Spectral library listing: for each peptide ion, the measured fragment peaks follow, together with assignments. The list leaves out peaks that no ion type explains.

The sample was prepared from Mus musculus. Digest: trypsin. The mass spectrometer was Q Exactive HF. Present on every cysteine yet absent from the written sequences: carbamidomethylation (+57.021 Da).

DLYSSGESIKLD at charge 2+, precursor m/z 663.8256
> 102.06|61 E immonium
> 136.08|1000 Y immonium
> 201.12|827 a2
> 223.11|77 internal YS-CO
> 229.12|356 b2
> 247.13|91 y2
> 251.10|116 internal YS
> 256.09|46 internal SGE-H2O
> 274.10|68 internal SGE
> 361.13|60 internal SSGE
> 375.22|292 y3
> 392.18|89 b3
> 488.31|55 y4
> 575.35|59 y5
> 761.40|93 y7
> 848.43|157 y8
> 935.47|297 y9
> 1098.52|144 y10
Confidence: 0.99

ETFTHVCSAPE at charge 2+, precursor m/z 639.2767
> 110.07|20 H immonium
> 120.08|11 F immonium
> 148.06|15 y1
> 227.10|25 y2-H2O
> 245.11|1000 y2
> 316.15|21 y3
> 588.28|19 a5
> 598.26|49 b5-H2O
> 616.27|45 b5
> 687.35|17 a6
> 697.33|42 b6-H2O
> 715.34|65 b6
> 857.36|17 b7-H2O
> 875.37|28 b7
> 944.39|41 b8-H2O
> 962.40|25 b8
> 1005.44|16 a9
> 1015.43|76 b9-H2O
> 1033.44|45 b9
Confidence: 0.99